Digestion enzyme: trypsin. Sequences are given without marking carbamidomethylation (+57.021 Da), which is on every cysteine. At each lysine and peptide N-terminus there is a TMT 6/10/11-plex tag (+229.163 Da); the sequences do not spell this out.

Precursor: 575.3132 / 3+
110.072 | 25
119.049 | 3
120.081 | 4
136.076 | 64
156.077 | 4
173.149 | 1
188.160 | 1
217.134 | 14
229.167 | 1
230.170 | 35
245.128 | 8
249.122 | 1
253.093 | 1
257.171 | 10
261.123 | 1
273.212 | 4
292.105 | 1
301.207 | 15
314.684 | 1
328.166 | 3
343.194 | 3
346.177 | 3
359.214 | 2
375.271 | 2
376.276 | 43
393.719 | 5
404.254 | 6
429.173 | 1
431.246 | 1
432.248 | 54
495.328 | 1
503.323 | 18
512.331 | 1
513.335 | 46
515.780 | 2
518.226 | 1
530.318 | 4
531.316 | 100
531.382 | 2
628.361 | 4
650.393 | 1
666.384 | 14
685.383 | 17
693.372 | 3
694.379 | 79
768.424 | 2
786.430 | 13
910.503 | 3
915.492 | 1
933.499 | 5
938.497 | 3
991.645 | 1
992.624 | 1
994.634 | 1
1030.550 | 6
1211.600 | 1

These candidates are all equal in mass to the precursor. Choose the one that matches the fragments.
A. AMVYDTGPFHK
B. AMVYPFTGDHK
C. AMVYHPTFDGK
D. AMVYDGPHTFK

B; AMVYPFTGDHK. The matched b and y ions number 10 for A, 18 for B, 7 for C and 7 for D.

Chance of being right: 99%
Annotated peaks: 531.32 -> b3, 694.38 -> b4, 136.08 -> Imm-Y, 432.25 -> b2, 513.34 -> y2, 376.28 -> y1, 230.17 -> intact tag, 110.07 -> Imm-H, 503.32 -> a3, 685.38 -> y4, 301.21 -> b1, 666.38 -> a4, 217.13 -> internal PF-CO, 786.43 -> y5, 257.17 -> y2++, 245.13 -> internal PF, 1030.55 -> y7, 404.25 -> a2, 393.72 -> y5++, 933.50 -> y6, 120.08 -> Imm-F, 273.21 -> a1, 628.36 -> y3, 328.17 -> internal PFT-H2O, 343.19 -> y4++, 910.50 -> a6, 938.50 -> b6, 346.18 -> internal PFT, 515.78 -> y7++, 768.42 -> y5-H2O, 261.12 -> internal YP, 253.09 -> internal DH, 1211.60 -> b9, 518.23 -> internal PFTGD, 249.12 -> internal FT, 915.49 -> y6-H2O, 314.68 -> y3++